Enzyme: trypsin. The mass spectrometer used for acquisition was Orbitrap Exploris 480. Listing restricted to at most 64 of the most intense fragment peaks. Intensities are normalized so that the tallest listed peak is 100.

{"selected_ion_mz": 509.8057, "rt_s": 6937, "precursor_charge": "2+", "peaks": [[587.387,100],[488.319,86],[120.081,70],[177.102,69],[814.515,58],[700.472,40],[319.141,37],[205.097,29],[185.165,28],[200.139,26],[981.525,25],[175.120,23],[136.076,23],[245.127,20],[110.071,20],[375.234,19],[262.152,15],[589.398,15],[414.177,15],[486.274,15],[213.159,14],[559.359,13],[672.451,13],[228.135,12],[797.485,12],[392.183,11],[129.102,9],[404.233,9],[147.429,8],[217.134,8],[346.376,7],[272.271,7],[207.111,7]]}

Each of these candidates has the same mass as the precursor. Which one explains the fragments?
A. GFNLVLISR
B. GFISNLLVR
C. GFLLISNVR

A = GFNLVLISR. Matching b and y ions: 9 for A, 3 for B and 3 for C.

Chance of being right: 0.99
Identified fragments:
175.120 y1
262.152 y2
375.234 y3
488.319 y4
587.387 y5
700.472 y6
814.515 y7
205.097 b2
319.141 b3
245.127 y2-NH3
797.485 y7-NH3
177.102 a2
185.165 internal LV-CO
200.139 internal NL-CO
213.159 internal LV
228.135 internal NL
120.081 imm F